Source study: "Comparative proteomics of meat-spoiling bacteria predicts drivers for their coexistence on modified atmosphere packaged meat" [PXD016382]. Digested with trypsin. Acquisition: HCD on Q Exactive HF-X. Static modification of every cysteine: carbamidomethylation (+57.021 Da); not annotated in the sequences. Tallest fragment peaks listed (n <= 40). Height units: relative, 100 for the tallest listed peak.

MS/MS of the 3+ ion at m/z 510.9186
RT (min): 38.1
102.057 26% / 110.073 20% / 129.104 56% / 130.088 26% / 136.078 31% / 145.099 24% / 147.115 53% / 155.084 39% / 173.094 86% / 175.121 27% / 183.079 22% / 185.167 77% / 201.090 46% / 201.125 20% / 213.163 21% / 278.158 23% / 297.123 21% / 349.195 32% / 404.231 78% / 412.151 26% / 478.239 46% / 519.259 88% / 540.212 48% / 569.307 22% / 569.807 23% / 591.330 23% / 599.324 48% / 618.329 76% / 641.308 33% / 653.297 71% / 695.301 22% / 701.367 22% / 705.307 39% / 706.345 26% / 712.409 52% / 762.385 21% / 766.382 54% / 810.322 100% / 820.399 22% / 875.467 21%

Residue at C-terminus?
R, arginine.

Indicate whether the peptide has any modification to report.
Yes, this peptide carries oxidation on M8.

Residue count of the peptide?
Number of residues: 14.

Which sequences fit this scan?
SEHADILM(+15.99)VDTAGR (confidence 0.99)

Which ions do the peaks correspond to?
immonium E (102.06); immonium H (110.07); y1 (175.12); y4 (404.23); y5 (519.26); b5 (540.21); y6 (618.33); b6 (653.30); y7-CH4SO (701.37); b7 (766.38)

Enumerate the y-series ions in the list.
y1, y4, y5 and y6.

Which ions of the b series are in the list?
b5, b6 and b7.